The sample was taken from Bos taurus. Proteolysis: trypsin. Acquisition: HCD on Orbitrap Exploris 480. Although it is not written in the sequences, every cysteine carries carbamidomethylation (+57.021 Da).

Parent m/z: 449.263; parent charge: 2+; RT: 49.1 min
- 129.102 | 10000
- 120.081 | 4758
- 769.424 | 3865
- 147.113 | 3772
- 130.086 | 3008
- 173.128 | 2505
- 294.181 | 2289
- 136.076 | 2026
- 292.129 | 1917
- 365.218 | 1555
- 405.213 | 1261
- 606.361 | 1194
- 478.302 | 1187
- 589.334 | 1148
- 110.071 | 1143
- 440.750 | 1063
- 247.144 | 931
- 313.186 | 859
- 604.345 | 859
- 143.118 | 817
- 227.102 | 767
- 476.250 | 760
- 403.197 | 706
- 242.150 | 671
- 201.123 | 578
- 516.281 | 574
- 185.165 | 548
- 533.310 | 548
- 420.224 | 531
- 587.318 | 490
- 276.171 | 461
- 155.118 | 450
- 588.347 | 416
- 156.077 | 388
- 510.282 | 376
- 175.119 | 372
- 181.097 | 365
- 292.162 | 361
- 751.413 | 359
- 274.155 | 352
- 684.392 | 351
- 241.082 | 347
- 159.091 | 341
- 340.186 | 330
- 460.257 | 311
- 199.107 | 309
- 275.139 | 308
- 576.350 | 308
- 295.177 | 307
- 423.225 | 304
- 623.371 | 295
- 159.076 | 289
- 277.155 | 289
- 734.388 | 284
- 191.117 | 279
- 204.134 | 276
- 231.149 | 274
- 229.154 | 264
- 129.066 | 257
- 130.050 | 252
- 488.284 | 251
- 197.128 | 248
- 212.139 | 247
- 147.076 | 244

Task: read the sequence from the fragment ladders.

Precursor at m/z 449.263 and 2+, hence neutral mass 896.511 Da.

The y series goes from the C-terminus, and its starting value is water plus a proton (19.018):
y1 147.113: +128.095 = K
y2 294.181: +147.068 = F
y3 365.218: +71.037 = A
y4 478.302: +113.084 = L/I
y5 606.361: +128.059 = Q
y6 769.424: +163.063 = Y
Intact peptide (MH+) less the final y ion: 128.09 = K

b series (read from the N-terminus; start 1.007, a proton):
b2 292.162: +291.155 = a gap, perhaps K + Y
b3 420.224: +128.062 = Q
b4 533.310: +113.086 = L/I
b5 604.345: +71.035 = A
b6 751.413: +147.068 = F
End of the b ladder to MH+ - H2O: 128.10 = K

KYQLAFK, calculated mass 896.512 Da, is the peptide that was matched. Telling L from I takes more than these masses.

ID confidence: 0.99
Peak labels: 147.11 is y1, 294.18 is y2, 365.22 is y3, 478.30 is y4, 606.36 is y5, 769.42 is y6, 292.16 is b2, 420.22 is b3, 533.31 is b4, 604.35 is b5, 751.41 is b6, 129.10 is y1-H2O, 130.09 is y1-NH3, 276.17 is y2-H2O, 277.16 is y2-NH3, 589.33 is y5-NH3, 274.16 is b2-H2O, 275.14 is b2-NH3, 403.20 is b3-NH3, 516.28 is b4-NH3, 587.32 is b5-NH3, 734.39 is b6-NH3, 576.35 is a5, 440.75 is precursor-NH3^2, 242.15 is internal-QL, 292.13 is internal-YQ, 313.19 is internal-QLA, 405.21 is internal-YQL, 460.26 is internal-QLAF, 476.25 is internal-YQLA, 120.08 is imm. F, 136.08 is imm. Y